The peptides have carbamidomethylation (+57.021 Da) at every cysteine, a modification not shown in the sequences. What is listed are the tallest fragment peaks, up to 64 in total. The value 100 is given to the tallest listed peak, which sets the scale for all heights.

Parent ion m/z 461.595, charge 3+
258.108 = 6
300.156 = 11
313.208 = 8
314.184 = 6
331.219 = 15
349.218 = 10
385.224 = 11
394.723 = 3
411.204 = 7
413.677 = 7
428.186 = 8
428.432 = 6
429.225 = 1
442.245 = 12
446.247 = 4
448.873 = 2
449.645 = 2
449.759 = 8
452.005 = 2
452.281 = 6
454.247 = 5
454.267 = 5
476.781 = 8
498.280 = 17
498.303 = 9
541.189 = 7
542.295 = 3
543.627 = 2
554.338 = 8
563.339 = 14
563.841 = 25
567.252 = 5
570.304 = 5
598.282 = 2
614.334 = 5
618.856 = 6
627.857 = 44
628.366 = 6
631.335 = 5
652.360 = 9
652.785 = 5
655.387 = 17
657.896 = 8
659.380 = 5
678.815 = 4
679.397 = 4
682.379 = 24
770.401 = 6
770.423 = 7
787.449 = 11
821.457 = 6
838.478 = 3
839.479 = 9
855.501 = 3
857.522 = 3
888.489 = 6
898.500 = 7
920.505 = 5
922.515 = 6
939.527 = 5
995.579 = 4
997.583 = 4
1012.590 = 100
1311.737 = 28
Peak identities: {"258.11": "b3", "300.16": "int GEI", "313.21": "y2-H2O", "331.22": "y2", "446.25": "y3", "449.76": "y7-NH3++", "454.27": "int IPKD", "498.28": "y8-NH3++", "498.30": "int LLDR", "554.34": "y9-H2O++", "563.34": "y9++", "618.86": "y10-H2O++", "627.86": "y10++", "655.39": "y5-NH3", "682.38": "int PKDLLD", "787.45": "y6", "920.51": "b9-NH3", "1012.59": "y8", "1311.74": "y11"}
Proposed peptides:
1. AGEIPKDLLDRR (confident, 99%)
Chemical formula: C59H103N19O19
Theoretical neutral mass: 1381.7678 Da
Explained intensity: 56%
Backbone bonds with an ion: 7 of 11
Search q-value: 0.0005
Observed mass: 1381.763 Da

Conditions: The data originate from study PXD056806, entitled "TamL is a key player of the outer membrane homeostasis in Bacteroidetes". The sample material stems from Flavobacterium johnsoniae. Experimental condition: medium: CYE medium. Peptides were produced with trypsin as the protease. The data come from timsTOF Pro.